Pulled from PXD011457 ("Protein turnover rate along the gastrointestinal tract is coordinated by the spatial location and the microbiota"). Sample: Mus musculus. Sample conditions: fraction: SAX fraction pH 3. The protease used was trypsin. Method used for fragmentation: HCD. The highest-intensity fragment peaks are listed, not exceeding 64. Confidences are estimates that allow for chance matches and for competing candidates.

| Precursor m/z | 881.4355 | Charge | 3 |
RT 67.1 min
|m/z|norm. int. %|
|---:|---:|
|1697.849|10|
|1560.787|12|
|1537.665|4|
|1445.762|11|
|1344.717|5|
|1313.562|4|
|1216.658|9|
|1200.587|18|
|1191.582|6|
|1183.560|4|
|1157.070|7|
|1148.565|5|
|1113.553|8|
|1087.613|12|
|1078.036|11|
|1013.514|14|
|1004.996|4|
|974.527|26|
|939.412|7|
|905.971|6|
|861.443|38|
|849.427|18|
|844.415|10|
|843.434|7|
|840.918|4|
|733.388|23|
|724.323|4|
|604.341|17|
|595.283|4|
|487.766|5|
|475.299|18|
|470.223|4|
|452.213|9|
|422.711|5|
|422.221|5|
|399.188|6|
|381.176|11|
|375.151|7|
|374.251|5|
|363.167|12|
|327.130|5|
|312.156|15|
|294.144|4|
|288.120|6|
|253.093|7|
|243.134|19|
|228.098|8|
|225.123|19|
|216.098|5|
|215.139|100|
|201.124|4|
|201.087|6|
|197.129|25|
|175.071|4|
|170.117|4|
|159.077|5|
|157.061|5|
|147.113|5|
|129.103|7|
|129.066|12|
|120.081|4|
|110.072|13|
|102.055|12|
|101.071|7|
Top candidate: ELSSAESQLHDTQELLQEETRAK - 99%
PTMs: none
Calculated mass: 2641.2831 Da
Explained intensity: 83%
Backbone bonds with an ion: 19 of 22
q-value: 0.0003
Taxon: Mus musculus
Neutral mass: 2641.285 Da
Assigned peaks:
101.071,imm(Q)
102.055,a1+
110.072,imm(H)
129.103,y1-H2O+
147.113,y1+
157.061,int(SS-H2O)
159.077,int(SA)
175.071,int(SS)
201.087,int(AE)
201.124,y2-NH3+
215.139,a2+
216.098,int(SQ)
225.123,b2-H2O+
243.134,b2+
253.093,int(HD)
288.120,int(SAE)
312.156,b3-H2O+
374.251,y3+
375.151,int(SSAE)
399.188,b4-H2O+
422.221,y7-H2O++
422.711,y7-NH3++
470.223,b5-H2O+
475.299,y4+
487.766,y8++
604.341,y5+
733.388,y6+
840.918,y14-NH3++
843.434,y7-H2O+
844.415,y7-NH3+
849.427,y14++
861.443,y7+
905.971,y15++
974.527,y8+
1004.996,y17-NH3++
1013.514,y17++
1078.036,y18++
1087.613,y9+
1113.553,y19++
1148.565,y20-NH3++
1157.070,y20++
1191.582,y21-H2O++
1200.587,y21++
1216.658,y10+
1344.717,y11+
1445.762,y12+
1537.665,b14-H2O+
1560.787,y13+
1697.849,y14+